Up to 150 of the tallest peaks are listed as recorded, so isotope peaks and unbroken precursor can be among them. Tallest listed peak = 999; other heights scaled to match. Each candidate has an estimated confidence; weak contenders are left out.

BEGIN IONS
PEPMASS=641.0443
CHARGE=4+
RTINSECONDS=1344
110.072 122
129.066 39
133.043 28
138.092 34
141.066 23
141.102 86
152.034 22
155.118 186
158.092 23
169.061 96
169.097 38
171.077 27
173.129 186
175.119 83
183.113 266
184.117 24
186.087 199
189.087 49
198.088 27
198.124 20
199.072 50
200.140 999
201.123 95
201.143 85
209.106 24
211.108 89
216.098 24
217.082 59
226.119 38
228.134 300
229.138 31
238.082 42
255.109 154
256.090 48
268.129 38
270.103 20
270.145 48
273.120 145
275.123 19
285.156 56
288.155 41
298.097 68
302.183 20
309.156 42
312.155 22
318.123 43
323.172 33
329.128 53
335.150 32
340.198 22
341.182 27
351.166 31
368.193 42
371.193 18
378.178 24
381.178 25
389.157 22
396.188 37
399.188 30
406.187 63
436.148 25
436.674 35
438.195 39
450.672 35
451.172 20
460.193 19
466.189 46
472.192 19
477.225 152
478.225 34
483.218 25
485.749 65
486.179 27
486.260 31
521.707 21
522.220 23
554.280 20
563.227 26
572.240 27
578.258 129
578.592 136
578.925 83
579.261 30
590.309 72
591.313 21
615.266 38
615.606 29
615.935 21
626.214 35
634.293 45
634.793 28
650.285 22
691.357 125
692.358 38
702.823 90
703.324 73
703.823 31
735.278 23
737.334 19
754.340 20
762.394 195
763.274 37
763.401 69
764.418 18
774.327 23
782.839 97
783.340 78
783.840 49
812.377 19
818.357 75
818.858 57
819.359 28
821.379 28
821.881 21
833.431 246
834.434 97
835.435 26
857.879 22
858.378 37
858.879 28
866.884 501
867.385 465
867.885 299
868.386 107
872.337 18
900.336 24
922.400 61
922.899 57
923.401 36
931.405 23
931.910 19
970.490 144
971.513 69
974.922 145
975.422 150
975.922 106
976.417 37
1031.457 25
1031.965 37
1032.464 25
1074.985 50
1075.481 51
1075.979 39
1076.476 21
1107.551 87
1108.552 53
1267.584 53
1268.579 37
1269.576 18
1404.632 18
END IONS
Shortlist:
1. NLGQSLSEPAC(+57.02)HC(+57.02)HHAATIAAC(+57.02)R - 99%
Theoretical neutral mass: 2560.1482 Da
Share of listed intensity explained: 85%
Neutral mass: 2560.148 Da
Order not fixed by the main ion series: N1-L2
Annotation: 110.072 imm. H, 133.043 imm. C(cam), 141.102 int(PA-CO), 158.092 y1-NH3, 169.097 int(PA), 173.129 int(SL-CO), 175.119 y1, 183.113 int(SL-H2O), 184.117 int(SL-H2O) isotope, 186.087 int(GQ), 189.087 int(SE-CO), 198.088 int(QS-H2O), 199.072 int(SE-H2O), 200.140 a2, 201.123 int(SL), 201.143 a2 isotope, 211.108 b2-NH3, 216.098 int(QS), 217.082 int(SE), 228.134 b2, 229.138 b2 isotope, 255.109 int(GQS-H2O), 268.129 b3-NH3, 270.103 int(C(+57.02)H-CO), 270.145 int(SLS-H2O), 273.120 int(GQS), 275.123 int(HH), 285.156 b3, 288.155 int(SLS), 298.097 int(C(+57.02)H), 318.123 y2-NH3, 329.128 int(PAC(+57.02)), 335.150 y2, 389.157 y3-NH3, 396.188 b4-NH3, 406.187 y3, 460.193 y4-NH3, 466.189 int(PAC(+57.02)H), 477.225 y4, 478.225 y4 isotope, 483.218 b5-NH3, 485.749 y9++, 554.280 y10++, 578.258 y15+++, 578.592 y15+++ isotope, 578.925 y15+++ 2nd isotope, 579.261 y15+++ 3rd isotope, 590.309 y5, 591.313 y5 isotope, 626.214 int(PAC(+57.02)HC(+57.02)), 634.293 y11++, 634.793 y11++ isotope, 650.285 y17+++, 691.357 y6, 692.358 y6 isotope, 702.823 y12++, 703.324 y12++ isotope, 703.823 y12++ 2nd isotope, 762.394 y7, 763.274 int(PAC(+57.02)HC(+57.02)H), 763.401 y7 isotope, 774.327 y13-NH3++, 782.839 y13++, 783.340 y13++ isotope, 783.840 y13++ 2nd isotope, 812.377 b8-NH3, 818.357 y14++, 818.858 y14++ isotope, 819.359 y14++ 2nd isotope, 833.431 y8, 834.434 y8 isotope, 835.435 y8 2nd isotope, 857.879 y15-H2O++, 858.378 y15-NH3++, 858.879 y15-NH3++ isotope, 866.884 y15++, 867.385 y15++ isotope, 867.885 y15++ 2nd isotope, 868.386 y15++ 3rd isotope, 922.400 y16-H2O++, 922.899 y16-H2O++ isotope, 923.401 y16-H2O++ 2nd isotope, 931.405 y16++, 931.910 y16++ isotope, 970.490 y9, 974.922 y17++, 975.422 y17++ isotope, 975.922 y17++ 2nd isotope, 976.417 y17++ 3rd isotope, 1031.457 y18++, 1031.965 y18++ isotope, 1032.464 y18++ 2nd isotope, 1074.985 y19++, 1075.481 y19++ isotope, 1075.979 y19++ 2nd isotope, 1076.476 y19++ 3rd isotope, 1107.551 y10, 1108.552 y10 isotope, 1267.584 y11, 1268.579 y11 isotope, 1269.576 y11 2nd isotope, 1404.632 y12

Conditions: The sample: run type: standard. MS/MS fragmentation: HCD. No biological sample was used; the peptides were synthesised.